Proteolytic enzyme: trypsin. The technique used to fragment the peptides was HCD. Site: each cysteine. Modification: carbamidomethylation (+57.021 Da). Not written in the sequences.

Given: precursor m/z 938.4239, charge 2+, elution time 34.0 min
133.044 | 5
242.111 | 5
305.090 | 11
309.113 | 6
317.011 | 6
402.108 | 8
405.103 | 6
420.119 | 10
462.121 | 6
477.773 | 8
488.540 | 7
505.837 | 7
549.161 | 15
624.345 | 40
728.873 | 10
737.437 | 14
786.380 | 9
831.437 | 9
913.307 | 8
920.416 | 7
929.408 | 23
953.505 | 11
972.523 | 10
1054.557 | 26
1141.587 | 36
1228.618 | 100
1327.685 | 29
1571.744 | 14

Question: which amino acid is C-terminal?
Lysine (K)

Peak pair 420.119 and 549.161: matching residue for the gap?
The residue mass of glutamate (E) is 129.043, which matches the gap of 129.042.

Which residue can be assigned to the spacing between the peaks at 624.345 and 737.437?
The separation is 113.092, consistent with leucine or isoleucine (L/I) at residue mass 113.084.

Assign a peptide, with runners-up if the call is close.
SGCDEVSSTSEIGTRYK
Assignment confidence: firm, 99%
Other contenders: -

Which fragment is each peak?
ion	m/z
Imm-C(cam)	133.044
b3	305.090
b4-H2O	402.108
b4	420.119
b5	549.161
y5	624.345
y13++	728.873
y6	737.437
y14++	786.380
precursor-H2O++	929.408
y8	953.505
y9	1054.557
y10	1141.587
y11	1228.618
y12	1327.685
y14	1571.744